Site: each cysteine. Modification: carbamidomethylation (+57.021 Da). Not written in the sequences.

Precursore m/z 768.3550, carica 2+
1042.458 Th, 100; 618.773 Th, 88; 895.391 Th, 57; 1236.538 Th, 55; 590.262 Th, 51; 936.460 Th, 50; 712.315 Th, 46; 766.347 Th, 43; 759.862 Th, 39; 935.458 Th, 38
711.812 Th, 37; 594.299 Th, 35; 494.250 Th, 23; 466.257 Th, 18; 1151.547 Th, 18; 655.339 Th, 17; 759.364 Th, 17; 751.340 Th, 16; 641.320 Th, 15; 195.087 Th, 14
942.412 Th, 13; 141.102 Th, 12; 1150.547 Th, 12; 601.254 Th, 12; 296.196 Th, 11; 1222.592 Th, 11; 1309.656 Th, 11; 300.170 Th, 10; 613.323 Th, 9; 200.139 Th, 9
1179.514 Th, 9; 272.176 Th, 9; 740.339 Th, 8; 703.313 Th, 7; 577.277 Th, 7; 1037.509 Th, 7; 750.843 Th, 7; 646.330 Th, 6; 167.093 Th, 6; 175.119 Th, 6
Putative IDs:
1. LWGHFEGDAQGYR	confident, 99%
Chemical formula: C70H94N20O20
Theoretical neutral mass: 1534.6953 Da
Precursor error: +0.1 ppm
Share of listed intensity explained: 68%
Backbone bonds with an ion: 8 of 12
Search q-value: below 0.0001
Taxon: Ferrimicrobium acidiphilum
Observed mass: 1534.695 Da
Order not fixed by the main ion series: G7-D8, A9-Y12
Peak labels:
1042.46 y9
618.77 y11²⁺
895.39 y8
1236.54 y11
590.26 y10²⁺
712.32 y12²⁺+i
766.35 y7
711.81 y12²⁺
594.30 y5
494.25 b4
466.26 a4
641.32 b5
195.09 internal-GH
942.41 b8
300.17 b2
613.32 a5
1179.51 y10
272.18 a2
577.28 y5-NH3
167.09 internal-GH-CO
175.12 y1

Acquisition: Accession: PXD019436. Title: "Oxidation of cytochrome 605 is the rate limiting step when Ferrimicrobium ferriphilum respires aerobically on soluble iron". Biological source: Ferrimicrobium acidiphilum DSM 19497. The protein sample was treated with trypsin for digestion. Fragmentation: HCD; instrument: Orbitrap Fusion.